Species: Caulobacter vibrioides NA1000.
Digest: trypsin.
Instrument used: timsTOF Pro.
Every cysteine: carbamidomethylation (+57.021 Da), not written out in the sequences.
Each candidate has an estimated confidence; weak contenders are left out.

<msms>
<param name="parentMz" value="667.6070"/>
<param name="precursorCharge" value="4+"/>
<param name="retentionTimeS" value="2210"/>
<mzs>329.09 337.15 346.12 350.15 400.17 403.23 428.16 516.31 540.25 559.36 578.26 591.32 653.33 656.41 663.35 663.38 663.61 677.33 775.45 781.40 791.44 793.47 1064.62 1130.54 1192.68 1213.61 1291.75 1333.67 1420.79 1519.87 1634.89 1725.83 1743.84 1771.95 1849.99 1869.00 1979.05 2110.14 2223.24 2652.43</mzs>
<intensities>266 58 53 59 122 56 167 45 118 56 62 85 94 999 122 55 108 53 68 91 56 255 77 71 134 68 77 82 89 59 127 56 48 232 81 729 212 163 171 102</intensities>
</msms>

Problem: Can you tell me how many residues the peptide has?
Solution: 25 amino acid residues.

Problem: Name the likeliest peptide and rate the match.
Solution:
1) QGCVILQPHDVEVGAGTLHPATVLR | 0.99

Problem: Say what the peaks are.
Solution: b3-17 329.09, b3 346.12, PHD internal 350.15, b4-17 428.16, y5 559.36, PHDVE internal 578.26, y17^3 591.32, y6 656.41, prec-17^4 663.35, prec-17^4 M+1 663.61, PHDVEV internal 677.33, y7-18 775.45, b7-18 781.40, y7 793.47, y10 1064.62, b10-18 1130.54, y12 1192.68, y13 1291.75, y14 1420.79, y15 1519.87, y16 1634.89, b17-18 1743.84, y17 1771.95, y18 1869.00, y19-18 1979.05, y20 2110.14, y21 2223.24